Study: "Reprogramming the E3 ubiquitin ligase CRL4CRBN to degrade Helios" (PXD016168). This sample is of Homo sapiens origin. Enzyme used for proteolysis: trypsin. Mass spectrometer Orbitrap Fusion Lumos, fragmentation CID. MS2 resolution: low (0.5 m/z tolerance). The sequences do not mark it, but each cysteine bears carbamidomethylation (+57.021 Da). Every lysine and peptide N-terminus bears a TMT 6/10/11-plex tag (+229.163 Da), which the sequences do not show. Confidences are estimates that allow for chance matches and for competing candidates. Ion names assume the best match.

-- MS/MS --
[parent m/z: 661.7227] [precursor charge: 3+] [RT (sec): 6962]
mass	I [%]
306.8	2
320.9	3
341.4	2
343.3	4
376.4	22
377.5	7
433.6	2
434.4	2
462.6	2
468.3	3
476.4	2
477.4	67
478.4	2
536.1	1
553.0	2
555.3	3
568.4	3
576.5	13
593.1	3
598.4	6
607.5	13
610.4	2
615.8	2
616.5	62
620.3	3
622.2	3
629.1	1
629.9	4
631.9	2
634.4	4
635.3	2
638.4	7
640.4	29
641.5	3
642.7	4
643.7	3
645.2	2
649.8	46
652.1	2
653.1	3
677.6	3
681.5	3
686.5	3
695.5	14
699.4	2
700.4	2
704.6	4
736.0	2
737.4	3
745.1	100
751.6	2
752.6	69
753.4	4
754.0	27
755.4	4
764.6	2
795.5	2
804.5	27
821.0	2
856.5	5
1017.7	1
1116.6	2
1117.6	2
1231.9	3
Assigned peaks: 745.1 b13-H2O^2; 752.6 b5; 477.4 y2; 616.5 y10^2; 754.0 b13^2; 804.5 b14^2; 376.4 y1; 695.5 b12-H2O^2; 607.5 y10-H2O^2; 576.5 y3; 377.5 y1 isotope; 704.6 b12^2; 343.3 b1; 753.4 b5 isotope; 1231.9 y10; 568.4 b3; 677.6 y4; 681.5 b4; 478.4 y2 isotope; 553.0 b9^2; 610.4 b10^2; 764.6 y5; 1017.7 b8
Suggested sequence: IPQLAPPASDSTVTK (prob. 99%)
Formula: C83[13C]8H153N19[15N]2O27; Error: +0.4 ppm; Matched intensity: 71%; Backbone bonds with an ion: 11 of 14; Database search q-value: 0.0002; Protein match: Serine/threonine-protein kinase N2 (PKN2, Q16513)